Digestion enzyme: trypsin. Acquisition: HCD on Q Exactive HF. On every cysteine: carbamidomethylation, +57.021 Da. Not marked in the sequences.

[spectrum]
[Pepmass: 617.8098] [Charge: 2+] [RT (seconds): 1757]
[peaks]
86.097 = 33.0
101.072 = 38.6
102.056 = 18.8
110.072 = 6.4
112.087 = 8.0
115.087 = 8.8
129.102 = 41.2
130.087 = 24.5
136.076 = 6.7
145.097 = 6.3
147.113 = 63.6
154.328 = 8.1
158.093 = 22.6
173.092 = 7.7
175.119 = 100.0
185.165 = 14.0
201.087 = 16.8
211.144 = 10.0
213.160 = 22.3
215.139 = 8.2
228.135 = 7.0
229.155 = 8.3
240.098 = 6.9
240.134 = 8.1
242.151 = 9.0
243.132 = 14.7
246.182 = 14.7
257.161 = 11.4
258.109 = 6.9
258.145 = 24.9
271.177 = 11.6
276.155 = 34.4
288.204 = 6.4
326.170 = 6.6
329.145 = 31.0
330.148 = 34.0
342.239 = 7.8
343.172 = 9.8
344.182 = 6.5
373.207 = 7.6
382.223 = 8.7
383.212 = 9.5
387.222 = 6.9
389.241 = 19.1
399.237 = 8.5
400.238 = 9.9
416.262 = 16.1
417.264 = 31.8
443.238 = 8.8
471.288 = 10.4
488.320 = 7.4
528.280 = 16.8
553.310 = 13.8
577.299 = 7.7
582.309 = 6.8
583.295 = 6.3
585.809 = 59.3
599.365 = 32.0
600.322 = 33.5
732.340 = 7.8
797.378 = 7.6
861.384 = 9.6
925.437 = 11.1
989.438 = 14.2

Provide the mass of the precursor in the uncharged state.
Result 1233.605 Da; calc: (m/z − 1.00728) × 2.

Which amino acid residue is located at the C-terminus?
It is lysine (K).

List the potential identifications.
RADM(ox)LEEQVK - 0.99

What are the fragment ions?
imm. L/I at 86.097, imm. Q at 101.072, imm. E at 102.056, imm. R-NH3 at 112.087, y1-H2O at 129.102, y1-NH3 at 130.087, y1 at 147.113, y2-NH3 at 229.155, y2 at 246.182, b3 at 343.172, y6++ at 373.207, precursor-CH4SO++ at 585.809, b6 at 732.340, b7-CH4SO at 797.378, b7 at 861.384, b8-CH4SO at 925.437, b8 at 989.438

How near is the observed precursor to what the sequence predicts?
A theoretical m/z of 617.8084 puts the error at +2.2 ppm.

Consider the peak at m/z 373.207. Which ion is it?
The peak at m/z 373.207 is assigned to y6++, which represents the last 6 residues (LEEQVK), charge 2+.